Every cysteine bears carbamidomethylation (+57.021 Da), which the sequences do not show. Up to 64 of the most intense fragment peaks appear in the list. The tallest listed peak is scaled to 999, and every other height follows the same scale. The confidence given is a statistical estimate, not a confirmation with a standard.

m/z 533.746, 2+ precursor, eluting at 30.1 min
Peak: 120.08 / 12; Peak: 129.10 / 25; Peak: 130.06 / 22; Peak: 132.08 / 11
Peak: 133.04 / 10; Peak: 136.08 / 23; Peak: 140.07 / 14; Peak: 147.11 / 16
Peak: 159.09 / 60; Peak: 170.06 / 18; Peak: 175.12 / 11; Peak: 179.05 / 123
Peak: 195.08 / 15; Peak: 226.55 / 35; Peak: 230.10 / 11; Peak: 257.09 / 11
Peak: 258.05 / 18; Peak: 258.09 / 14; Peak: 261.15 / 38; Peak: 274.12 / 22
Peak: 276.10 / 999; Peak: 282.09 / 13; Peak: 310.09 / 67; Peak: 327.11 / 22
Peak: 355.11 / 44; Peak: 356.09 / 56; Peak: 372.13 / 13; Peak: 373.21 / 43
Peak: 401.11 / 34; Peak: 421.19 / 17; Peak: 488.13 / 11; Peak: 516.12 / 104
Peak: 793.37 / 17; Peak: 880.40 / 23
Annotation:
- 147.11: y1 +K
- 373.21: y3 +PE
- 793.37: y7
- 880.40: y8 +S
- 274.12: b2 +WS
- 129.10: y1-H2O
- 136.08: Imm-Y
- 159.09: Imm-W
Peptide call: WSGAYEPEK (prob. 75%)
Precursor neutral mass: 1065.477 Da

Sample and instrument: Sampled organism(s): Fervidobacterium pennivorans DSM 9078. Experimental condition: strain: DSM 9078; genome: CP003260. The proteins were cleaved with trypsin. Instrument | Orbitrap Exploris 480.